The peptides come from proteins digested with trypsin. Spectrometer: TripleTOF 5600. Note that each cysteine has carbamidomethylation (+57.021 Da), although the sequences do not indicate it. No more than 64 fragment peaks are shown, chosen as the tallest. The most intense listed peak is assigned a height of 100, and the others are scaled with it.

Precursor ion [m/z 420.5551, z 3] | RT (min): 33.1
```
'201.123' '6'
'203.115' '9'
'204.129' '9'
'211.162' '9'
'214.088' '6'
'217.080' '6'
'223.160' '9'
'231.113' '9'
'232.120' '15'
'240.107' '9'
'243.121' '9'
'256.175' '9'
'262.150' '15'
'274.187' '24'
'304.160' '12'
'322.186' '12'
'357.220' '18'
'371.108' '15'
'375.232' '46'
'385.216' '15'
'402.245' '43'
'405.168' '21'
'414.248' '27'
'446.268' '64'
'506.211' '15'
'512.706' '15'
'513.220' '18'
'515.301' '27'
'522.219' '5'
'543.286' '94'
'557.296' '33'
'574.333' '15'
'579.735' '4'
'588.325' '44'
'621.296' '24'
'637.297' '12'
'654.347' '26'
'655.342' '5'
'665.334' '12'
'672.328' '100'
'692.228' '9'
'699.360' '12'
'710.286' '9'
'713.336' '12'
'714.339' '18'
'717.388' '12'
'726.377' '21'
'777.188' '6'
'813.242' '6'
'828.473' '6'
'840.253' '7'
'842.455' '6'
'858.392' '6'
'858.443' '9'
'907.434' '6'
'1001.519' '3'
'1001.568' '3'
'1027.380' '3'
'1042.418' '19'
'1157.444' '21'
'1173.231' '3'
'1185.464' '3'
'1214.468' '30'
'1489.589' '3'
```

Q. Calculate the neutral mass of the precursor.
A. Computed: 1258.643 Da. Method: (m/z − 1.00728) × 3.

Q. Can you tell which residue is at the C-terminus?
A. R (arginine).

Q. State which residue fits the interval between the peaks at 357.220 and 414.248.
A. The distance between the peaks is 57.028, which fits the residue mass of glycine (G), 57.021.

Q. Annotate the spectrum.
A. 672.328 [b_6] | 543.286 [b_5] | 588.325 [y_4] | 402.245 [y_3] | 414.248 [b_4] | 274.187 [y_2] | 357.220 [b_3] | 385.216 [y_3-NH3] | 699.360 [y_5-H2O] | 256.175 [b_2]

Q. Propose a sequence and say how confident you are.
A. RVTGEEWQVR
Conf.: 0.99
Alternative assignments: nothing close

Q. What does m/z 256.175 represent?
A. The ion b_2 gives the peak at m/z 256.175; it corresponds to the first 2 residues (RV), charge 1+.

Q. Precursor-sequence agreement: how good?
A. Taking 420.5546 as the calculated m/z, the error equals +1.3 ppm.